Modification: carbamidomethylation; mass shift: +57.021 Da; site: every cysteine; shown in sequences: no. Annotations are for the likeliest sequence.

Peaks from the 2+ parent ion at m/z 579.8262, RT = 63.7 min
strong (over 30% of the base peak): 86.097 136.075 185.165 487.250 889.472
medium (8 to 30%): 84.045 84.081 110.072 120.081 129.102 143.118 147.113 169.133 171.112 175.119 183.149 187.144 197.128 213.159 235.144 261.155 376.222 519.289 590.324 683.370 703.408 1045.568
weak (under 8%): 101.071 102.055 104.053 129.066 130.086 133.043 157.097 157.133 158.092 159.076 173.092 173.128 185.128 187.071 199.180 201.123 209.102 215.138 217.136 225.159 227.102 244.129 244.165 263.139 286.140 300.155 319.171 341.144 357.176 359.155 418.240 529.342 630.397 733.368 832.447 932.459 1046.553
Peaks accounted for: 175.119 is y1 +R | 319.171 is y3 +SG | 418.240 is y4 +V | 519.289 is y5 +T | 590.324 is y6 +A | 703.408 is y7 +I | 832.447 is y8 +E | 889.472 is y9 +G | 1045.568 is y11 +GV | 171.112 is b2 +IG | 158.092 is y1-NH3 | 143.118 is a2 | 244.129 is int(VSG) | 286.140 is int(VGE) | 300.155 is int(GEI) | 84.045 is Imm-E-H2O | 86.097 is Imm-L/I | 102.055 is Imm-E
Peptide candidates:
#1 IGVGEIATVSGR: 99%
PTMs: none
Mass error: -2.2 ppm

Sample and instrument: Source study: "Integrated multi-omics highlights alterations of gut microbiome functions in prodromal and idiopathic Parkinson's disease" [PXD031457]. Sample details: organism: human gut metagenome; material: feces. Digestion enzyme: trypsin. Instrument for these spectra: Q Exactive HF.